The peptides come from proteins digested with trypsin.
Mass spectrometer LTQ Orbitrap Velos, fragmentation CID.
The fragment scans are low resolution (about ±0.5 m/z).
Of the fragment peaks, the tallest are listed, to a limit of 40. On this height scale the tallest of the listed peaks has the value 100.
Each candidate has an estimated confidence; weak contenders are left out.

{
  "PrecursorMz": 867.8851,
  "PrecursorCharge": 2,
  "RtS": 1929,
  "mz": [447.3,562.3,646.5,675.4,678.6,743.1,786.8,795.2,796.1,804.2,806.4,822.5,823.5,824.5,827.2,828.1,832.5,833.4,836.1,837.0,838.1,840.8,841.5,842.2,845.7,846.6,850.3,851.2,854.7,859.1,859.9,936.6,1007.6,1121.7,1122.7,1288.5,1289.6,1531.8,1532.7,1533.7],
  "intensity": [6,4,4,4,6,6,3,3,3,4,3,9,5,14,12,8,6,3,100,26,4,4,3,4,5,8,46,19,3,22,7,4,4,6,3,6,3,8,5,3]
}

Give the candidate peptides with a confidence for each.
YSESM[Oxidation]NANFIDKDGK
Probability correct: 99%

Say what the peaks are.
p-H2O 2+ 859.1; y7 822.5; b13 1531.8; y13 2+ 743.1; b11 1288.5; y4 447.3; y10 1121.7; y7 isotope 823.5; b13 isotope 1532.7; y5 562.3; y8 936.6; y9 1007.6; y6 675.4; b11 isotope 1289.6; y10 isotope 1122.7

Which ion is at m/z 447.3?
Ion y4 is the peak at m/z 447.3: the last 4 residues (KDGK), charge 1+.